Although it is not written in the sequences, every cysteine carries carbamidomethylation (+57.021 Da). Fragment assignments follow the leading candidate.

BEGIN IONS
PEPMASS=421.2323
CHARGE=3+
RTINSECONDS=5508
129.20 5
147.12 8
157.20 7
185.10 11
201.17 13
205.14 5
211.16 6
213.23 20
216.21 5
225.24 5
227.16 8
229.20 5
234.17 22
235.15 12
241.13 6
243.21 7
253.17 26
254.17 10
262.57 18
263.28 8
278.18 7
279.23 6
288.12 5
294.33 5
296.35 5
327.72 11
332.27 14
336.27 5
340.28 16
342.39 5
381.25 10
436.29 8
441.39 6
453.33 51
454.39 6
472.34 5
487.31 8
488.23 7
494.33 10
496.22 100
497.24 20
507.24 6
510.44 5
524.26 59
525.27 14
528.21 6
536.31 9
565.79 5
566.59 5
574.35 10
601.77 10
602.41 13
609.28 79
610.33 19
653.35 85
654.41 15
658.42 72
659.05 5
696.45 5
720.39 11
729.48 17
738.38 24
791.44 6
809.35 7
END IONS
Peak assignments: 147.12 y1 | 234.17 y2 | 381.25 y3 | 496.22 y4 | 609.28 y5 | 738.38 y6 | 809.35 y7 | 510.44 y9 2+ | 243.21 b2 | 340.28 b3 | 453.33 b4 | 227.16 b4 2+ | 524.26 b5 | 262.57 b5 2+ | 653.35 b6 | 441.39 b8 2+ | 216.21 y2-H2O | 720.39 y6-H2O | 791.44 y7-H2O | 225.24 b2-H2O | 436.29 b4-NH3 | 454.39 b4 isotope | 497.24 y4 isotope | 525.27 b5 isotope | 610.33 y5 isotope | 654.41 b6 isotope
Leading candidate: KNPLAELDFSK [near certain]
Monoisotopic mass: 1260.6714 Da; Explained intensity: 61%; Bond coverage: 9 of 10; Protein match: PLD phosphodiesterase domain-containing protein (B9G79_12495, A0A1Z3NA63); Neutral mass: 1260.675 Da

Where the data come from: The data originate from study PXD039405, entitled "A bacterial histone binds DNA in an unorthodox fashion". The sample: organism: Bdellovibrio bacteriovorus; material: cells; extract: sucrose gradient top fraction (soluble cytosolic proteins); method: LTQ Orbitrap Velos, CID, 120 min stepped gradient. Digestion enzyme: trypsin. How were the ions fragmented? By CID. Fragment masses are of low resolution, good to about 0.5 m/z.